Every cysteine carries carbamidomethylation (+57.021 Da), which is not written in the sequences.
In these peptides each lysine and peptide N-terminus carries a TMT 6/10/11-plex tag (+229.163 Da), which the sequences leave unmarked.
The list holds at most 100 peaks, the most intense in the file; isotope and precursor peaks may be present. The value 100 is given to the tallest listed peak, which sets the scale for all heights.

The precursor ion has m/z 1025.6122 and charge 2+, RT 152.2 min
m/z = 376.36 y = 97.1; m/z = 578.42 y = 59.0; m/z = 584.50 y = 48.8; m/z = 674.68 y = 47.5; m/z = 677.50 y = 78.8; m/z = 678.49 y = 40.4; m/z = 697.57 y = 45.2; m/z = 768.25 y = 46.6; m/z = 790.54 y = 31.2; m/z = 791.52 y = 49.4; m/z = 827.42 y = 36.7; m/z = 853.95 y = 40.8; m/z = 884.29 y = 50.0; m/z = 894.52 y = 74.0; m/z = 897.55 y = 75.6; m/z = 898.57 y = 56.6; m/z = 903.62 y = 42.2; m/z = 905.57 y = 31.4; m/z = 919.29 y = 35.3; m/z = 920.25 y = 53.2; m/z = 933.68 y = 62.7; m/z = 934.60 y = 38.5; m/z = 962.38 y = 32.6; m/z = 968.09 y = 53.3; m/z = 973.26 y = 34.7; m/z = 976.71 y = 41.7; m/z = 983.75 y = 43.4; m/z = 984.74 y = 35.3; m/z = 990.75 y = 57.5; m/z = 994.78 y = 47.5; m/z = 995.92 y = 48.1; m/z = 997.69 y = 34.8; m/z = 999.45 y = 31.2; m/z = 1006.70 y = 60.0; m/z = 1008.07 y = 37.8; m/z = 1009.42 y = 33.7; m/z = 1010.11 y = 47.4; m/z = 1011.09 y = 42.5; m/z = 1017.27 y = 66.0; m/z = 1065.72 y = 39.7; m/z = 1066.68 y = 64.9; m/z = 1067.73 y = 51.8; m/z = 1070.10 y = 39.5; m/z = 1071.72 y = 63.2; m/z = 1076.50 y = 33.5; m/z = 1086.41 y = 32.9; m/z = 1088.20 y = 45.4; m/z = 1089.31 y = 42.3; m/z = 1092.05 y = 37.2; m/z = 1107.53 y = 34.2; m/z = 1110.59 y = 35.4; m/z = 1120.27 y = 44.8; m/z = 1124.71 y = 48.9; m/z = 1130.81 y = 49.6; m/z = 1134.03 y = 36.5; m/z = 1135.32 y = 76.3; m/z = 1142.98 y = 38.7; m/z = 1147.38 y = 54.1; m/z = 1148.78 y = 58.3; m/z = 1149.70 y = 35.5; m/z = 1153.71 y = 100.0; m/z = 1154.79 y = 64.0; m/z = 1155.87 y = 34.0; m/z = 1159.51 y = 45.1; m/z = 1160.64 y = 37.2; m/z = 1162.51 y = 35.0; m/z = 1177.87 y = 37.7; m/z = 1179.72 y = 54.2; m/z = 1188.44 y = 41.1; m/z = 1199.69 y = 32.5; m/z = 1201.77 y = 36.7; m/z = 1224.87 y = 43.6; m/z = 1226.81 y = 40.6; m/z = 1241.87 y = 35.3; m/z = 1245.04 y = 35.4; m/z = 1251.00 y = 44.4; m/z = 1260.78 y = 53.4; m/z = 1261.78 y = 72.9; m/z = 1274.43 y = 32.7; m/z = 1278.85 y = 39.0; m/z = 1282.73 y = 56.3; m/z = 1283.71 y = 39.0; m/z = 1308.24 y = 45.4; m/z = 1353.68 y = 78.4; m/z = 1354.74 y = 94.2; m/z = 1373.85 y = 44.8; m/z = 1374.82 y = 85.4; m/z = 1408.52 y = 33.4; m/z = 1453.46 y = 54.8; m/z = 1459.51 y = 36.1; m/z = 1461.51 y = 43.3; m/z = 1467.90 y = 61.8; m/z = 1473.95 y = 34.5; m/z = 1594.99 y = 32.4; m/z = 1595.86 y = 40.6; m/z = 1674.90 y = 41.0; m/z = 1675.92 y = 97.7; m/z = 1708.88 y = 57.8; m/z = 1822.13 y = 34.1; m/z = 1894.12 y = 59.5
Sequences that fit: {"ILQIAESYLIVSDK": "confident"}
Mods: only the fixed ones; Molecular formula: C89[13C]8H162N18[15N]2O27; Theoretical neutral mass: 2049.2127 Da; Cleavages seen: 11 of 13; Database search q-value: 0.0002; Protein: Tubulin-specific chaperone D (TBCD, Q9BTW9); Location: 189-202; Species: Homo sapiens; Stretches of unproven order: I1-L2, S12-D13
Assignments:
y1: 376.36
y3: 578.42
y5: 790.54
y6: 903.62
y7: 1066.68
y8: 1153.71
y9: 1282.73
y10: 1353.68
y12: 1594.99
b3: 584.50
b4: 697.57
b6: 897.55
b9: 1260.78
b10: 1373.85
b13: 1674.90
y4 or y10^2: 677.50
y7 isotope: 1067.73
y8 isotope: 1154.79
y9 isotope: 1283.71

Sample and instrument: This one is from Homo sapiens. Digestion of the proteins employed trypsin. Measured on Orbitrap Fusion Lumos (CID). Fragment masses are of low resolution, good to about 0.5 m/z.